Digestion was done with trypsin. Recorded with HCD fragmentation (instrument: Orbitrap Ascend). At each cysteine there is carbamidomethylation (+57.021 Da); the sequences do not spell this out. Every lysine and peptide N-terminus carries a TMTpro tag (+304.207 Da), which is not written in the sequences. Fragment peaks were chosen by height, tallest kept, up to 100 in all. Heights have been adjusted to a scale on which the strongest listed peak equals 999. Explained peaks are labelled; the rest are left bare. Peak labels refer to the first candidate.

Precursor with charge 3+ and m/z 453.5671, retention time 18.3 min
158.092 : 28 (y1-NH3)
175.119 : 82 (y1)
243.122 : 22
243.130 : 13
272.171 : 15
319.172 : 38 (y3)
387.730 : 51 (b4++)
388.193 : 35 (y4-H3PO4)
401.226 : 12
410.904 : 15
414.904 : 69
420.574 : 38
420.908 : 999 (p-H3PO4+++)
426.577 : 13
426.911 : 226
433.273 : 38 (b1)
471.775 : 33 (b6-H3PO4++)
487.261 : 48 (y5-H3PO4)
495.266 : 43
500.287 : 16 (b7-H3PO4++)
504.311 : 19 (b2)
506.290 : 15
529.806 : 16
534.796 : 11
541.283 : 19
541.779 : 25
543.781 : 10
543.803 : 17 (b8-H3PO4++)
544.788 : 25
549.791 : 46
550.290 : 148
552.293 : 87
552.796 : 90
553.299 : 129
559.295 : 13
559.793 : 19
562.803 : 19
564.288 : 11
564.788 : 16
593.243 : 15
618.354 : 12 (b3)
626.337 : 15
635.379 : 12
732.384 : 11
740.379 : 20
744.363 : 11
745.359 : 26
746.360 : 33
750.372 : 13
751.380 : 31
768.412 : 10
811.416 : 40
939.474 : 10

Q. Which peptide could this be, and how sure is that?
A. QANRVS(+79.97)GSR
P(correct): 98%

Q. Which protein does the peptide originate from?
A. Protein FAM193B (FAM193B, Q96PV7), residues 519 to 527.